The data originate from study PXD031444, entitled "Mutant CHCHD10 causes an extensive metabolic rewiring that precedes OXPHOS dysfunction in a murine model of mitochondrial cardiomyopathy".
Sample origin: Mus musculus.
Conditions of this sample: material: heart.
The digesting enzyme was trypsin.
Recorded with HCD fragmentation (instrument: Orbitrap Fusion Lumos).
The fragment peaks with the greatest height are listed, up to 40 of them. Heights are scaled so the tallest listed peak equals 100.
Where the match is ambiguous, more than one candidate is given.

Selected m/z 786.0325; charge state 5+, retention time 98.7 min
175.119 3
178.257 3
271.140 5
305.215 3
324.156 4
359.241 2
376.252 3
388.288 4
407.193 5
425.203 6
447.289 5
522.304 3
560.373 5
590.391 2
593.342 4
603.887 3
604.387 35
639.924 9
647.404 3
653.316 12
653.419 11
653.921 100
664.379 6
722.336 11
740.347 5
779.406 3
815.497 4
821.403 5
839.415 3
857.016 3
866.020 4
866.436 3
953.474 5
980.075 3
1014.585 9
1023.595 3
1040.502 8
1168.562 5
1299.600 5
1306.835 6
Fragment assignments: 175.12 -> y1, 271.14 -> int. VGN, 305.22 -> whole tag, 324.16 -> int. PPE, 359.24 -> y3, 376.25 -> b1, 425.20 -> int. PPET, 447.29 -> b2, 522.30 -> y4, 560.37 -> b3, 593.34 -> y5, 604.39 -> b7++, 647.40 -> b4, 653.32 -> int. PPETID, 653.92 -> b8++, 664.38 -> y6, 779.41 -> y7, 815.50 -> b11++, 857.02 -> b12-H2O++, 866.02 -> b12++, 866.44 -> y8, 953.47 -> y9, 980.08 -> b14++, 1014.59 -> b15-H2O++, 1023.60 -> b15++, 1040.50 -> y10, 1168.56 -> y11, 1299.60 -> y12, 1306.84 -> b8
Candidates:
  [TMTpro]-AALSAGK[TMTpro]VPPETIDSVIVGNVMQSSSDAAYLAR - 0.99
Mass error: +3.7 ppm
Share of listed intensity explained: 81%
Bond coverage: 21 of 32
Protein match: 3-ketoacyl-CoA thiolase, mitochondrial (Acaa2, Q8BWT1)
Residues: 39-71
Protein's organism: Mus musculus
Residues the ladder does not order: A5-K7, P9-E11, I13-D14, V16-V21, L31-A32